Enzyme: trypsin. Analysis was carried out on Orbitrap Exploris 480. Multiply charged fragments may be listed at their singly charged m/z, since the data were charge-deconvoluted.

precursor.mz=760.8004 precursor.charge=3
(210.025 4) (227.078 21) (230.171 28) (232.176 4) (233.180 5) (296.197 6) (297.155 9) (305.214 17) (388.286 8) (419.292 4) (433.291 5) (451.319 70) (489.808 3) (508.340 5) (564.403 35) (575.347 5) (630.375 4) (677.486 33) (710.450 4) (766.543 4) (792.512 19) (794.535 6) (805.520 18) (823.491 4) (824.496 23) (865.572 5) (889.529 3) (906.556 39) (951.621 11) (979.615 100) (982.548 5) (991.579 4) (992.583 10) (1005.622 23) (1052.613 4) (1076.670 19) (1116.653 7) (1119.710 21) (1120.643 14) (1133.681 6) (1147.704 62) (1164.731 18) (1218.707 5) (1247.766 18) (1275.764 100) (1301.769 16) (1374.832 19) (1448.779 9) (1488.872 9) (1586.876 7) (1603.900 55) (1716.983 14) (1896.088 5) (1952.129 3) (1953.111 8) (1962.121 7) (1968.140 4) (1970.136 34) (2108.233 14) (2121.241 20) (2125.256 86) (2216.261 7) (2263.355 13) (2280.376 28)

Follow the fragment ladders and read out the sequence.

For precursor m/z 760.8004 and charge 3+: neutral mass 2279.379 Da.

The y series is read from the C-terminus and starts from water plus a proton (19.018):
y1 451.319: +432.301 = K(+304.21)
y2 564.403: +113.084 = L/I
y3 677.486: +113.083 = L/I
y4 792.512: +115.026 = D
y5 906.556: +114.044 = N
y6 1005.622: +99.066 = V
y7 1133.681: +128.059 = Q
y9 1301.769: +168.088 = possibly A + P (order not shown)
Spacing between the final y ion and MH+: 978.62 = an open gap

b fragments, read from the N-terminus, starting with one proton (1.007):
b2 794.535: +793.528 = possibly G + K(+304.21), after taking off the terminal +304.21 (order not shown)
b3 865.572: +71.037 = A
b4 979.615: +114.043 = N
b5 1076.670: +97.055 = P
b6 1147.704: +71.034 = A
b7 1275.764: +128.060 = Q
b8 1374.832: +99.068 = V
b9 1488.872: +114.040 = N
b10 1603.900: +115.028 = D
b11 1716.983: +113.083 = L/I
MH+ minus water minus the last b ion: 545.39 = possibly K(+304.21) + L/I (order not shown)

Result: <gap 793.528>ANPAQVNDLLK(+304.21), incomplete where a mass is shown. Leu and Ile weigh the same, so both are written L.

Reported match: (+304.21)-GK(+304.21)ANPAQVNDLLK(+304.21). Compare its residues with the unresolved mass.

793.528 Da is (+304.21)-GK(+304.21), whose residues add up to 793.531.
The whole peptide comes to 2279.378 Da, against 2279.379 measured.

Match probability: 0.99
Peak identities: 297.155 is int(PAQ); 305.214 is cleaved tag; 433.291 is b3++; 451.319 is y1+; 564.403 is y2+; 677.486 is y3+; 766.543 is a2+; 792.512 is y4+; 794.535 is b2+; 865.572 is b3+; 889.529 is y5-NH3+; 906.556 is y5+; 951.621 is a4+; 979.615 is b4+; 1005.622 is y6+; 1076.670 is b5+; 1116.653 is y7-NH3+; 1119.710 is a6+; 1133.681 is y7+; 1147.704 is b6+; 1247.766 is a7+; 1275.764 is b7+; 1301.769 is y9+; 1374.832 is b8+; 1488.872 is b9+; 1586.876 is b10-NH3+; 1603.900 is b10+; 1716.983 is b11+; 2280.376 is precursor+